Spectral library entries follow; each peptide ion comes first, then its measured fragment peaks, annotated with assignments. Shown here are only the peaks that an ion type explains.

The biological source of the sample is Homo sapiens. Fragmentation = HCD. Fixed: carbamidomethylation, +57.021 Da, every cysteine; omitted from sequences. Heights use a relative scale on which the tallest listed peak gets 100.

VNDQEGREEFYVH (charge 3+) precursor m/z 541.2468
120.081, 7 <immonium F>
136.076, 20 <immonium Y>
156.077, 100 <y1>
186.124, 2 <a2>
197.092, 10 <b2-NH3>
214.118, 13 <b2>
230.076, 3 <internal ND>
237.135, 3 <y2-H2O>
244.092, 2 <internal DQ>
255.145, 17 <y2>
329.146, 2 <b3>
418.206, 5 <y3>
518.745, 11 <y8 2+>
583.268, 7 <y9 2+>
583.769, 7 <y9 2+ M+1>
638.784, 9 <y10-NH3 2+>
647.295, 13 <y10 2+>
704.809, 23 <y11 2+>
753.318, 12 <y12-NH3 2+>
761.828, 31 <y12 2+>
1339.594, 7 <a11>
1350.564, 3 <b11-NH3>
1367.582, 14 <b11>
ID confidence: confident